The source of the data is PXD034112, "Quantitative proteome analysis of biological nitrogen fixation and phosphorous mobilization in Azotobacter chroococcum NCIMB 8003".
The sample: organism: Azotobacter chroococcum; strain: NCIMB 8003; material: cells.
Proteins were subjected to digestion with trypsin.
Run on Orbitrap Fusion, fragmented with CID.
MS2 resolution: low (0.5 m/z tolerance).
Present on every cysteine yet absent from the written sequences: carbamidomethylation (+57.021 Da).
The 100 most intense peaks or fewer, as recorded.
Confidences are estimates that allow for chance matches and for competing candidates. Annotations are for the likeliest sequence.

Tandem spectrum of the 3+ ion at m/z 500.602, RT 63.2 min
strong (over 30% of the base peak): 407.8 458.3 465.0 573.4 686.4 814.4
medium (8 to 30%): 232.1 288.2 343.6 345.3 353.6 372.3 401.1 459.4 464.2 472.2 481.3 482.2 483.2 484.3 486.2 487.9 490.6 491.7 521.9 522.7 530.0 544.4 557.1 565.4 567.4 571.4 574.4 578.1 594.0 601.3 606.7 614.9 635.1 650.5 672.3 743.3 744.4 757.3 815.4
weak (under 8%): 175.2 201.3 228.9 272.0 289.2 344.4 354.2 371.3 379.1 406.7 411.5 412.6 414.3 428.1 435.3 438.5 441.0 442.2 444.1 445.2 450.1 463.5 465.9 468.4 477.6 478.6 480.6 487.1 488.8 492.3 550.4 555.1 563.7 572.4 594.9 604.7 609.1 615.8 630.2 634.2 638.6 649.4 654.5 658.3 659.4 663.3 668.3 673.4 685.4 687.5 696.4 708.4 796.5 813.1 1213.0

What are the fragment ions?
175.2 is y1 +R, 288.2 is y2 +I, 458.3 is y4 +GL, 573.4 is y5 +D, 686.4 is y6 +L, 757.3 is y7 +A, 472.2 is y9^2+ +DA, 530.0 is y10^2+ +D, 565.4 is y11^2+ +A, 614.9 is y12^2+ +V, 650.5 is y13^2+ +A, 371.3 is b4, 442.2 is b5 +A, 672.3 is b7 +DD, 743.3 is b8 +A, 372.3 is b8^2+, 814.4 is b9 +A, 407.8 is b9^2+, 464.2 is b10^2+ +L, 521.9 is b11^2+ +D, 606.7 is b13^2+ +GL, 663.3 is b14^2+ +I, 459.4 is y4 isotope, 574.4 is y5 isotope, 673.4 is b7 isotope, 687.5 is y6 isotope, 744.4 is b8 isotope, 815.4 is b9 isotope

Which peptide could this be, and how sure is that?
AEAVADDAALDGLIR
Estimated probability: 99%